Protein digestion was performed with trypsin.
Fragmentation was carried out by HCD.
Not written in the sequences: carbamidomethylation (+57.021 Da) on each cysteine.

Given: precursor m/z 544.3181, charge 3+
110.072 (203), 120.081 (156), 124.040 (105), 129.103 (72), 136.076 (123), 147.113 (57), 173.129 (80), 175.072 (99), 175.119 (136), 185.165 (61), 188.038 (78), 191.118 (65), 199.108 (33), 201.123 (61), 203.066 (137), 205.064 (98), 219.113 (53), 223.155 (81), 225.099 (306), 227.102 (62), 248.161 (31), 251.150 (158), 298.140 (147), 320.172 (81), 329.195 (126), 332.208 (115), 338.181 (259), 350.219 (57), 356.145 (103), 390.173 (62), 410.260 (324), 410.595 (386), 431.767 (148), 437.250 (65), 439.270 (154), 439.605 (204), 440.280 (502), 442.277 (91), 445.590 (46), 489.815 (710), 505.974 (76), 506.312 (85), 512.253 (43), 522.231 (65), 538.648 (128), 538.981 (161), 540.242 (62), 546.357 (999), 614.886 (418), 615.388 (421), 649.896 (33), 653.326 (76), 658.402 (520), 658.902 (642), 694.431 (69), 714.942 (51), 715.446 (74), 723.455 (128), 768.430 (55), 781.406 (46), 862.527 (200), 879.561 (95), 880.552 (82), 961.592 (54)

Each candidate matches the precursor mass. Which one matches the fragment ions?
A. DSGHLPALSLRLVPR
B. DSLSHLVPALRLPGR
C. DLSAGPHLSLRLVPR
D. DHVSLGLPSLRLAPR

Option B: DSLSHLVPALRLPGR.

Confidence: 0.99
Matched peaks:
y10^2 546.357
y9^2 489.815
y12^2 isotope 658.902
y12^2 658.402
y8^2 440.280
y11^2 isotope 615.388
y11^2 614.886
internal-SH 225.099
internal-LSH 338.181
y12^3 isotope 439.605
imm(H) 110.072
y8-17 862.527
precursor-17^3 isotope 538.981
internal-HL 251.150
y12^3 439.270
y8-17^2 431.767
b3-18 298.140
b2 203.066
y1 175.119
precursor-17^3 538.648
y3 329.195
a2 175.072
y8 879.561
y4 442.277
y14^3 isotope 506.312
internal-LSH-18 320.172
internal-HL-28 223.155
internal-SL-28 173.129
b6 653.326
y14^3 505.974
y13^2 isotope 715.446
y6-17 694.431
internal-SHLV 437.250
b5-18 522.231
b5 540.242
internal-SL 201.123
internal-HLV 350.219
y9-17 961.592
y13^2 714.942
y12-17^2 649.896